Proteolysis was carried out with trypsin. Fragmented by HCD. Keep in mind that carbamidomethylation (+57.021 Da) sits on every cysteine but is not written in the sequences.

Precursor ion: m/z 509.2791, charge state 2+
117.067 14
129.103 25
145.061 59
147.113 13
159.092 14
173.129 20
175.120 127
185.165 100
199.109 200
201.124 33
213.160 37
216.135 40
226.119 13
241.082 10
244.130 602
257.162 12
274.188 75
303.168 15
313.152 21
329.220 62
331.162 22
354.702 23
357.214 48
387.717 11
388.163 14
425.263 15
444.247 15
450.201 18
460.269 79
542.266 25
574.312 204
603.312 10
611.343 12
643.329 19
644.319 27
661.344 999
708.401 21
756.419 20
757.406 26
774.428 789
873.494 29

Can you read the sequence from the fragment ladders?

Precursor (2+) at m/z 509.2791: neutral mass 1016.544 Da.

y ions read from the C-terminal end; the starting point is water plus a proton (19.018):
y1 175.120: +156.102 = R
y2 274.188: +99.068 = V
y3 460.269: +186.081 = W
y4 574.312: +114.043 = N
y5 661.344: +87.032 = S
y6 774.428: +113.084 = L/I
y7 873.494: +99.066 = V
Last y ion to whole peptide (MH+): 144.06 = a gap (could be G + S, in either order)

b ladder, read from the N-terminal end, beginning with a proton (1.007):
b2 145.061: +144.054 = a gap (could be G + S, in either order)
b3 244.130: +99.069 = V
b4 357.214: +113.084 = L/I
b5 444.247: +87.033 = S

The steps fix [gap 144.054]VLSNWVR, where a mass stands for residues that they leave open. Mass does not tell L from I, so L stands for either.

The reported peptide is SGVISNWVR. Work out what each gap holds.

SG weighs 144.053, for the gap of 144.054.
The peptide's calculated mass is 1016.540 Da.

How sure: near certain, 99%
Peak identities: 117.067 is a2, 145.061 is b2, 159.092 is immonium W, 173.129 is IS-CO internal, 175.120 is y1, 185.165 is VI-CO internal, 201.124 is IS internal, 213.160 is VI internal, 216.135 is a3, 226.119 is b3-H2O, 244.130 is b3, 257.162 is y2-NH3, 274.188 is y2, 329.220 is a4, 357.214 is b4, 387.717 is y6 2+, 388.163 is SNW internal, 444.247 is b5, 460.269 is y3, 574.312 is y4, 643.329 is y5-H2O, 644.319 is y5-NH3, 661.344 is y5, 756.419 is y6-H2O, 757.406 is y6-NH3, 774.428 is y6, 873.494 is y7